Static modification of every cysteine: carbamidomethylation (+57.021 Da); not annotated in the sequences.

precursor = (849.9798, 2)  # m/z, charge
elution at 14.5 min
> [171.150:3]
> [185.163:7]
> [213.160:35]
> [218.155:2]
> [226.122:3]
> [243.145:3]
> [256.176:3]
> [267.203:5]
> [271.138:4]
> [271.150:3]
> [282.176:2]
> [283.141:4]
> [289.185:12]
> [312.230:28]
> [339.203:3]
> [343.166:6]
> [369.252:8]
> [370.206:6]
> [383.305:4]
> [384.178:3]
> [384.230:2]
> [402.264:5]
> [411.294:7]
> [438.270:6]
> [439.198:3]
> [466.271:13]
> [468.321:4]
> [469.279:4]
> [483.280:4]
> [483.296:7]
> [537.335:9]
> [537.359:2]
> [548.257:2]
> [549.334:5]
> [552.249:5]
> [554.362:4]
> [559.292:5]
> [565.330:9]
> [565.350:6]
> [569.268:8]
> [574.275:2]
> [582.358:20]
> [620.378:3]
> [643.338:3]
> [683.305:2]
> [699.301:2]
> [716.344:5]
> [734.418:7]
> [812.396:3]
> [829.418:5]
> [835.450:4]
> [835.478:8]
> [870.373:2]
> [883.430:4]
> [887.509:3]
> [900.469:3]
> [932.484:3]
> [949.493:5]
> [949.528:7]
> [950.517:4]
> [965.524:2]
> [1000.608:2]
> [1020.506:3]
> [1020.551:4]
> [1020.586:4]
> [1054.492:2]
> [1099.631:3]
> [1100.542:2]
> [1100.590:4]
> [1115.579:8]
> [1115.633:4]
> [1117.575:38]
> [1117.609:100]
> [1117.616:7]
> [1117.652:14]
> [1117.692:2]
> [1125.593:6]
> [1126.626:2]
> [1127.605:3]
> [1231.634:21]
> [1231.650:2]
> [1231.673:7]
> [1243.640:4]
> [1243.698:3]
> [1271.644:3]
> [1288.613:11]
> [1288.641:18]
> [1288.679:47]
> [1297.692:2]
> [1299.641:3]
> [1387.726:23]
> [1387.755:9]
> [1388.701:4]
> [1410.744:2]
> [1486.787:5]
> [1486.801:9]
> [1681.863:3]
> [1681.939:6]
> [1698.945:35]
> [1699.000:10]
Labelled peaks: {"a2+": 185.16, "b2+": 213.16, "internal NPA": 283.14, "y3+": 289.19, "b3+": 312.23, "internal LVVG": 369.25, "internal VVGN": 370.21, "a4+": 383.31, "y4+": 402.26, "b4+": 411.29, "b5+": 468.32, "y5+": 549.33, "b6-NH3+": 565.33, "internal PANTNA": 569.27, "b6+": 582.36, "y6+": 620.38, "y7+": 734.42, "y8+": 835.48, "y9-NH3+": 932.48, "y9+": 949.49, "b10+": 965.52, "y10+": 1020.55, "y11-NH3+": 1100.59, "y11+": 1117.61, "y12+": 1231.65, "y13-NH3+": 1271.64, "y13+": 1288.68, "b13+": 1297.69, "y14+": 1387.73, "y15+": 1486.80, "precursor+": 1698.95}
Candidate: VLVVGNPANTNAFIAAK, firm, 99%
Modified residues: none
Chemical formula: C77H127N21O22
Calculated mass: 1697.9465 Da
Matched intensity: 53%
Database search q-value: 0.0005
Source protein: Malate dehydrogenase (A0A0K0DVV0)
Protein's organism: Strongyloides stercoralis
Observed mass: 1697.945 Da
Order taken from the database: V1-L2, A15-K17

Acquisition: Material from Strongyloides stercoralis was analysed. Experimental condition: material: infective third-stage larvae (iL3); time: 3 days agar plate culture; extract: RapiGest SF in TEAB lysate, tryptic digest. The sample was digested using trypsin. Measurements were performed with TripleTOF 5600 as the instrument.